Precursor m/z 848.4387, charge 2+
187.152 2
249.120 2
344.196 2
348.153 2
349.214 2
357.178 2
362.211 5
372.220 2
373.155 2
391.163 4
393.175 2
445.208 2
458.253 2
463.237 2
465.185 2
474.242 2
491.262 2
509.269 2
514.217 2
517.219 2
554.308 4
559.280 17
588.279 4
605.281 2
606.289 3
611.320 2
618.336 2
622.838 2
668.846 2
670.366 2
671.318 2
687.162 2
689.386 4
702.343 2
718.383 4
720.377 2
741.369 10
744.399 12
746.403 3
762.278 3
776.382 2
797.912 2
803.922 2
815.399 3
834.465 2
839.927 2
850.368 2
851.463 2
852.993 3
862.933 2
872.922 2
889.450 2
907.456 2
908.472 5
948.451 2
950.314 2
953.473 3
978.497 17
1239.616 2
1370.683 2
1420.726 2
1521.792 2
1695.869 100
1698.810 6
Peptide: TLFENIAYGKPDATR
Est. probability: 0.99
Chemical formula: C76H118N20O24
Error: +0.0 ppm
Share of listed intensity explained: 62%
Bonds covered: 9 of 14
Protein match: Multidrug resistance ABC transporter, ATP-binding and permease components (CCNA_03533, A0A0H3CF72)
Residues: 447-461
Order taken from the database: E4-N5, G9-K10, P11-A13, T14-R15
Fragment annotation:
m/z 344.196: b3-H2O
m/z 357.178: int ENI
m/z 362.211: b3
m/z 445.208: y4-NH3
m/z 559.280: y5
m/z 605.281: b5
m/z 702.343: b13-NH3^2+
m/z 718.383: b6
m/z 741.369: y13^2+
m/z 744.399: y7
m/z 797.912: y14^2+
m/z 839.927: precursor-NH3^2+
m/z 889.450: y8-H2O
m/z 907.456: y8
m/z 978.497: y9
m/z 1420.726: b13
m/z 1695.869: precursor

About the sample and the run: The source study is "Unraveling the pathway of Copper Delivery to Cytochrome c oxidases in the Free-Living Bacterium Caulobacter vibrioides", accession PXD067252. The sample was sourced from Caulobacter vibrioides NA1000. Experimental condition: strain: NA1000; material: whole cells. For digestion, trypsin was used. Mass spectrometer: timsTOF Pro.